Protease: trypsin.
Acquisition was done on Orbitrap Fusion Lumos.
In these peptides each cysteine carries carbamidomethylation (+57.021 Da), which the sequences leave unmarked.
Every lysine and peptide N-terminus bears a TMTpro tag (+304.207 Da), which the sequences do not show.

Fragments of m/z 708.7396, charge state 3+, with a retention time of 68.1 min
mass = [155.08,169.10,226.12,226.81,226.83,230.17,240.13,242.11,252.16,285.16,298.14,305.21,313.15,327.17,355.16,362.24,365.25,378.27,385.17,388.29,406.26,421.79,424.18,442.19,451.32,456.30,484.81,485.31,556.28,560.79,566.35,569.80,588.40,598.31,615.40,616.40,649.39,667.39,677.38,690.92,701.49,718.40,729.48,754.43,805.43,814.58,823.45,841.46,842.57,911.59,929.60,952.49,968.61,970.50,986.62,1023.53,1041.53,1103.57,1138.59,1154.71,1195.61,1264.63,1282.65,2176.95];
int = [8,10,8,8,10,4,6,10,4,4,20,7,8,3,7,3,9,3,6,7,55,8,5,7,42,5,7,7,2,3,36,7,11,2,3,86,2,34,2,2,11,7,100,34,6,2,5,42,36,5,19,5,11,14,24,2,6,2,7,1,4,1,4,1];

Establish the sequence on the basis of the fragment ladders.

With m/z 708.7396 and charge 3+, the precursor has a neutral mass of 2123.197 Da.

From the C-terminus, the y series, with water plus one proton (19.018) as its origin:
y1 451.32: +432.30 = K(+304.21)
y2 566.35: +115.03 = D
y3 667.39: +101.04 = T
y4 754.43: +87.04 = S
y5 841.46: +87.03 = S
y6 970.50: +129.04 = E
y7 1041.53: +71.03 = A
y8 1138.59: +97.06 = P
y9 1195.61: +57.02 = G
y10 1282.65: +87.04 = S
From the final y ion to the full peptide (MH+): 841.55 = an unassigned stretch

b series, N-terminal residue first, counted from a proton (1.007):
b1 406.26: +405.25 = T with the terminal +304.21
b3 616.40: +210.14 = a gap that may be L/I + P (this step gives no order)
b4 729.48: +113.08 = L/I
b5 842.57: +113.09 = L/I
b6 929.60: +87.03 = S
b7 986.62: +57.02 = G
b9 1154.71: +168.09 = a gap that may be A + P (this step gives no order)

Putting the steps together: T[210.14 Da]LLSGPAESSTDK. This is not a full sequence. Each L may be isoleucine.

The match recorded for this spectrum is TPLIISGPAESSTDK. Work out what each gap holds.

PL accounts for the 210.14 gap (calc. 210.137).
Its calculated mass is 2123.197 Da, and the precursor gives 2123.197.

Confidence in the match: confident, 99%
Peak labels: 155.08: internal GP, 169.10: internal PA, 226.12: internal GPA, 242.11: internal SGP, 298.14: internal PAE, 305.21: intact tag, 313.15: internal SGPA, 355.16: internal GPAE, 378.27: a1, 385.17: internal PAES, 406.26: b1, 451.32: y1, 560.79: y8-H2O^2, 566.35: y2, 569.80: y8^2, 588.40: a3, 598.31: y9^2, 616.40: b3, 649.39: y3-H2O, 667.39: y3, 701.49: a4, 729.48: b4, 754.43: y4, 814.58: a5, 823.45: y5-H2O, 841.46: y5, 842.57: b5, 911.59: b6-H2O, 929.60: b6, 952.49: y6-H2O, 968.61: b7-H2O, 970.50: y6, 986.62: b7, 1023.53: y7-H2O, 1041.53: y7, 1138.59: y8, 1154.71: b9, 1195.61: y9, 1264.63: y10-H2O, 1282.65: y10